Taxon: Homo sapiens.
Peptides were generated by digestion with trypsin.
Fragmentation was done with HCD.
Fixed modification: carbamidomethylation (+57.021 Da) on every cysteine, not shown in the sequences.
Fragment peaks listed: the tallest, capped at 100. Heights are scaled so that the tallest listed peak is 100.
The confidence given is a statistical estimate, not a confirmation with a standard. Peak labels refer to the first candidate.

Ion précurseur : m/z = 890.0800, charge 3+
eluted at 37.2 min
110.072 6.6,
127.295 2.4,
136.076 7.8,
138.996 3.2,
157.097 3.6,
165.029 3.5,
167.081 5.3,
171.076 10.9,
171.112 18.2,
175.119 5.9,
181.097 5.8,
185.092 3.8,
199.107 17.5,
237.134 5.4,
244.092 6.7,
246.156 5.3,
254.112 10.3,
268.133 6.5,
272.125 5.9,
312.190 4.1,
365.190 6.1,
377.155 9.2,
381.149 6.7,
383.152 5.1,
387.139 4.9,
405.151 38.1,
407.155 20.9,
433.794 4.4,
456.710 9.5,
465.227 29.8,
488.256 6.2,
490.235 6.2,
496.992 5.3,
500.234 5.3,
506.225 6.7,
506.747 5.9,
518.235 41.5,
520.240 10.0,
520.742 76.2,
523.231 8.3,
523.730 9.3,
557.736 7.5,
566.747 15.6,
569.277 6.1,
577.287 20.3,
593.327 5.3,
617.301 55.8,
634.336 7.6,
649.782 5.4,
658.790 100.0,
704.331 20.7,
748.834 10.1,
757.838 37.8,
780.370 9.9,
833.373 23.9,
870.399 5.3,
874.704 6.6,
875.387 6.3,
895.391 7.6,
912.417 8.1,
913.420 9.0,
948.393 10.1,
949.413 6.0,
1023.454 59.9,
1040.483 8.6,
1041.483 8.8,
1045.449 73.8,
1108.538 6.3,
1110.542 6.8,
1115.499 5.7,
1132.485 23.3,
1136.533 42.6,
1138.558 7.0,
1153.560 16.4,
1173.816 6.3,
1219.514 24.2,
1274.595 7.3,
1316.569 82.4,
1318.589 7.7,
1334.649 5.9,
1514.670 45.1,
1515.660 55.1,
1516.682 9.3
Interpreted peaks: y1 (175.119), y2 (246.156), y4 (488.256), y5 (617.301), y6 (704.331), y7 (833.373), y8 (948.393), y9 (1045.449), y9(2+) (523.231), y10 (1132.485), y10(2+) (566.747), y11 (1219.514), y12 (1316.569), y12(2+) (658.790), y14 (1514.670), y14(2+) (757.838), y10-H2O(2+) (557.736), y12-H2O(2+) (649.782), y14-H2O(2+) (748.834), b4-H2O (405.151), b5-H2O (518.235), b7-H2O (780.370), b8-H2O (895.391), b9-H2O (1023.454), b10-H2O (1136.533), b12-H2O (1334.649), internal-PS-CO (157.097), internal-PS-H2O (167.081), internal-PT-CO (171.112), internal-PT-H2O (181.097), internal-PS (185.092), internal-PT (199.107), internal-DQ (244.092), internal-PSS-H2O (254.112), internal-PSS (272.125), internal-LPT (312.190), internal-GGHI (365.190), internal-YDQ (407.155), internal-VYDQ (506.225), internal-YDQL (520.240), imm(H) (110.072), imm(Y) (136.076), y9(2+)+i (523.730)
Sequences that fit: {"(ac)-EGGHIVYDQLPTPSSPDESENQAR": 0.99}
Modifications: acetylation on the N-terminus
Molecular formula: C112H170N32O44
Calculated mass: 2667.2049 Da
Explained intensity: 68%
Protein: Arginase-2, mitochondrial (ARG2, P78540)
Residues: 328-351
Taxon: Homo sapiens
Observed mass: 2667.218 Da